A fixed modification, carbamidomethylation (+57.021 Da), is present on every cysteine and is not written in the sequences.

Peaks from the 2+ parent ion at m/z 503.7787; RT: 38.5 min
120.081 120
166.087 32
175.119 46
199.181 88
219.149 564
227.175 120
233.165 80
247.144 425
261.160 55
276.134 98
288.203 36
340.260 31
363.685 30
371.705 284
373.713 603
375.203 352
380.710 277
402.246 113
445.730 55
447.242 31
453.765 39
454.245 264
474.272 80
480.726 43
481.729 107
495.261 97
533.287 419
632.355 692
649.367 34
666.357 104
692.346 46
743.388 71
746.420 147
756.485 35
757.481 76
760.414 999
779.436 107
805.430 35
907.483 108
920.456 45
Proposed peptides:
- VFQVMNLR: 99%
Modifications: none | Calculated monoisotopic mass: 1005.5430 Da | Observed mass: 1005.543 Da | Order taken from the database: none
Fragment ions:
mz,ion
120.08,Imm-F
175.12,y(1)
219.15,a(2)
247.14,b(2)
276.13,internal-FQ
288.20,y(2)
375.20,b(3)
380.71,y(6)(2+)
402.25,y(3)
445.73,y(7)-NH3(2+)
454.25,y(7)(2+)
474.27,b(4)
495.26,prec-NH3(2+)
533.29,y(4)
632.36,y(5)
743.39,y(6)-NH3
760.41,y(6)
907.48,y(7)

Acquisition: Note that fragmentation was by HCD. Sample: chemically synthesised peptides.